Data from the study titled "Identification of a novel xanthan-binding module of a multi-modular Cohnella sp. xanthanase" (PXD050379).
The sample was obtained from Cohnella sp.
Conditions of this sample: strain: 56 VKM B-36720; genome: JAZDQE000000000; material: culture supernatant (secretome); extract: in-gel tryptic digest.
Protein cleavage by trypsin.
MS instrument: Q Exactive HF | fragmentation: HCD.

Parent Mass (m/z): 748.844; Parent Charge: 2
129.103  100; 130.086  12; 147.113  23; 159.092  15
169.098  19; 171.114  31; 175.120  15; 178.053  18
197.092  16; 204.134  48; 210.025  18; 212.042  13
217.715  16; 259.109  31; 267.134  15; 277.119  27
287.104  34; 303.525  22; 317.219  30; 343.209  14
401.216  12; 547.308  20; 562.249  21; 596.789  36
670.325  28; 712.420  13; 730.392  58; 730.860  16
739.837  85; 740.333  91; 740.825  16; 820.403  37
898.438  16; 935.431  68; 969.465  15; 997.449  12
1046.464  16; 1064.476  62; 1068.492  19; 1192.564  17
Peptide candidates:
* WNQASEDWHAPR (highly likely)
Mods: none
Elemental formula: C66H89N21O20
Calculated monoisotopic mass: 1495.6593 Da
Matched intensity: 21%
Precursor neutral mass: 1495.673 Da
Order not shown by the fragments: W1-Q3, S5-H9, A10-P11
Assignments:
129.103  100 (?); 130.086  12 (?); 147.113  23 (?); 159.092  15 (imm W)
169.098  19 (?); 171.114  31 (?); 175.120  15 (y1); 178.053  18 (?)
197.092  16 (?); 204.134  48 (?); 210.025  18 (?); 212.042  13 (?)
217.715  16 (?); 259.109  31 (?); 267.134  15 (?); 277.119  27 (?)
287.104  34 (?); 303.525  22 (?); 317.219  30 (?); 343.209  14 (y3)
401.216  12 (?); 547.308  20 (?); 562.249  21 (?); 596.789  36 (?)
670.325  28 (?); 712.420  13 (?); 730.392  58 (?); 730.860  16 (?)
739.837  85 (precursor-18^2); 740.333  91 (precursor-17^2); 740.825  16 (?); 820.403  37 (?)
898.438  16 (?); 935.431  68 (?); 969.465  15 (?); 997.449  12 (y8)
1046.464  16 (?); 1064.476  62 (?); 1068.492  19 (y9); 1192.564  17 (?)